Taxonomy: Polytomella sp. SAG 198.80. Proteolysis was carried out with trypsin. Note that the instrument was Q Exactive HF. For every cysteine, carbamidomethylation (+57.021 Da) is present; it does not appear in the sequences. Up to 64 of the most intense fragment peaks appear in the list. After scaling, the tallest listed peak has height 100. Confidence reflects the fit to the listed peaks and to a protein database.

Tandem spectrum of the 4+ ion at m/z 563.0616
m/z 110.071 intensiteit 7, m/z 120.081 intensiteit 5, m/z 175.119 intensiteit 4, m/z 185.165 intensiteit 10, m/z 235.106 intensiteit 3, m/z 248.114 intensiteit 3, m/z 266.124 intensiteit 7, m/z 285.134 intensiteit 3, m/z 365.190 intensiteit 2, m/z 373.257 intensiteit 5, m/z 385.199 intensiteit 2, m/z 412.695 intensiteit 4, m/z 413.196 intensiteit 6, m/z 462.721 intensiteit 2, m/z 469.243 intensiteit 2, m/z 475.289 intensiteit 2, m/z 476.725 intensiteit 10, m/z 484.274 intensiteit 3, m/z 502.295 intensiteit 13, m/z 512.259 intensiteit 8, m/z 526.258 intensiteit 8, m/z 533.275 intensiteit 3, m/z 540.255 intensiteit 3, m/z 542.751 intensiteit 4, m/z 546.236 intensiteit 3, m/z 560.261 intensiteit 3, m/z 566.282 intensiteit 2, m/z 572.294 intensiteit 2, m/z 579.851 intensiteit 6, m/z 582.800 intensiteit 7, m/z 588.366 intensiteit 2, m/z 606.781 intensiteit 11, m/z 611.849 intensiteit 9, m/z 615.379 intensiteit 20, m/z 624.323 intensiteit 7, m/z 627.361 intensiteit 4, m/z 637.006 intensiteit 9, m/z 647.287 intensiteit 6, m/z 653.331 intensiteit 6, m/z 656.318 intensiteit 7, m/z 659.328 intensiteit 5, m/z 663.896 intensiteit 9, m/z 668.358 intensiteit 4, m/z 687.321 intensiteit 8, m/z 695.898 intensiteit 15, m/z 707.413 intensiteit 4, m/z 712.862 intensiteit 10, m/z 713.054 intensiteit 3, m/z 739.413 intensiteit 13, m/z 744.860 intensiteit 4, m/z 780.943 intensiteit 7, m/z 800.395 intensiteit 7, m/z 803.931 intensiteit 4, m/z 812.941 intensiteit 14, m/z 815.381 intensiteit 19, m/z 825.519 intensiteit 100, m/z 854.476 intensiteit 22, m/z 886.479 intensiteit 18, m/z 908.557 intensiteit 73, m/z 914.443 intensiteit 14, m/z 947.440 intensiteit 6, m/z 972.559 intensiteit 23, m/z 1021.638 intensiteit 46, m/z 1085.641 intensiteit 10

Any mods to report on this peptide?
Yes, this peptide carries oxidation on M13.

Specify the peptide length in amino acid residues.
It has 20 residues.

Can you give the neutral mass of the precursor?
Taking the proton mass 1.00728 off the m/z and then multiplying by 4 gives 2248.217 Da.

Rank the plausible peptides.
LVGAHFFSPAHIM(ox)PLLEVVR, probability 0.99

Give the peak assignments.
110.071 -> Imm-H; 120.081 -> Imm-F; 175.119 -> y1; 185.165 -> a2; 235.106 -> int. FS; 266.124 -> int. GAH; 285.134 -> int. HF; 365.190 -> int. VGAH; 373.257 -> y3; 413.196 -> int. GAHF; 502.295 -> y4; 579.851 -> y10-CH4SO++; 582.800 -> b11++; 611.849 -> y10++; 615.379 -> y5; 637.006 -> y16+++; 663.896 -> y12-CH4SO++; 695.898 -> y12++; 707.413 -> y13-CH4SO++; 712.862 -> b13++; 739.413 -> y13++; 780.943 -> y14-CH4SO++; 803.931 -> y14-H2O++; 812.941 -> y14++; 825.519 -> y7; 854.476 -> y15-CH4SO++; 886.479 -> y15++; 908.557 -> y8-CH4SO; 972.559 -> y8; 1021.638 -> y9-CH4SO; 1085.641 -> y9

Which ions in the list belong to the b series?
b11 and b13.

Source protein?
3-hydroxyacyl-CoA dehydrogenase (PPAR00522_LOCUS4198, A0A7S0UTE4, Polytomella parva), residues 444 to 463.